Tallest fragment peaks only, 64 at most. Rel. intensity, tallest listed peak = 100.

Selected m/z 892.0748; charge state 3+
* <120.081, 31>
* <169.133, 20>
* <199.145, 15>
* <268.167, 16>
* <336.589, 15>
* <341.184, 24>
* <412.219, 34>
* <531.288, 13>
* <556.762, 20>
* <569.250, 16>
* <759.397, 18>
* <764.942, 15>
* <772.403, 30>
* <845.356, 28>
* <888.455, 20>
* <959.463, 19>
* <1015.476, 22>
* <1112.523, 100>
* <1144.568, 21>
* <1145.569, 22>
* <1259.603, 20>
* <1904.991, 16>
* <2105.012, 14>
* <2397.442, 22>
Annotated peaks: y9 = 1112.523, b4 = 412.219, imm. F = 120.081, b7 = 772.403, y6 = 845.356, b3 = 341.184, y8 = 1015.476, y10 = 1259.603, y9²⁺ = 556.762, y4 = 569.250, internal-PGL = 268.167, a2 = 199.145
Proposed peptide: [Delta:H(2)C(2)]-SLNAFNVGDDC[Carbamidomethyl]PVFPGLFEFC[Carbamidomethyl]SR
Certainty: about even, 40%
Alternatives: none

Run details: Species of origin: Mus musculus. Sample details: strain: Flp-In T-REx 293; material: cells; genotype: TBLR1 knockout; treatment: bait: wild-type TBLR1-mCherry. Digestion enzyme: trypsin. Fragmentation was done with HCD.